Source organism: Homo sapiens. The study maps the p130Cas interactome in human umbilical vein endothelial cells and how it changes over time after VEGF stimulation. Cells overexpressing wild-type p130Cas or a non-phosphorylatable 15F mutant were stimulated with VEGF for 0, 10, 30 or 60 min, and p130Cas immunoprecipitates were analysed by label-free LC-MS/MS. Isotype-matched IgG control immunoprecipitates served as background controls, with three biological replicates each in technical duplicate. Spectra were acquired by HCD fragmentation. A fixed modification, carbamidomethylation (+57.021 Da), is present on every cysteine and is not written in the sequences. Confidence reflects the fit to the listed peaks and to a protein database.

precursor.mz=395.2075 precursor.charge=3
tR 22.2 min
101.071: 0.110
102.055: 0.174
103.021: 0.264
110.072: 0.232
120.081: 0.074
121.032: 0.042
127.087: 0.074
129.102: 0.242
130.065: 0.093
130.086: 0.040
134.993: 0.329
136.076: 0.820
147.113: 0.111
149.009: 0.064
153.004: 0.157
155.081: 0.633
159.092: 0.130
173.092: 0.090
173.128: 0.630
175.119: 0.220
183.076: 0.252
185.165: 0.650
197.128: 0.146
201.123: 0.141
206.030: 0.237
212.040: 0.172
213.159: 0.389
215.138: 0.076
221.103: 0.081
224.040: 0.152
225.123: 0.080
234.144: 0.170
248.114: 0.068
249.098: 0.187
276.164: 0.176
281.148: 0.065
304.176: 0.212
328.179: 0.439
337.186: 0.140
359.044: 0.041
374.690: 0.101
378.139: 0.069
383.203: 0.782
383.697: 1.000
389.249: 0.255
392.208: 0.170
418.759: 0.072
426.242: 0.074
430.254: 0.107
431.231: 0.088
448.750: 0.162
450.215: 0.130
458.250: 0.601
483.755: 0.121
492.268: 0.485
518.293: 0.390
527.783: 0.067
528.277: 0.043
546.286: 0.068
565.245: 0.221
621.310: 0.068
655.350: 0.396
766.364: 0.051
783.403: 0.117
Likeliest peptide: EASLQHEITR
Estimated confidence: 99%
Chemical formula: C49H82N16O18; Calculated mass: 1182.5993 Da; Share of listed intensity explained: 40%; Neutral mass: 1182.601 Da
Assigned peaks: 101.071 [Imm-Q]; 102.055 [a1]; 110.072 [Imm-H]; 173.092 [a2]; 175.119 [y1]; 183.076 [b2-H2O]; 276.164 [y2]; 328.179 [y5++]; 383.203 [y6-H2O++]; 383.697 [y6-NH3++]; 389.249 [y3]; 392.208 [y6++]; 448.750 [y7++]; 483.755 [y8-NH3++]; 492.268 [y8++]; 518.293 [y4]; 527.783 [y9++]; 655.350 [y5]; 783.403 [y6]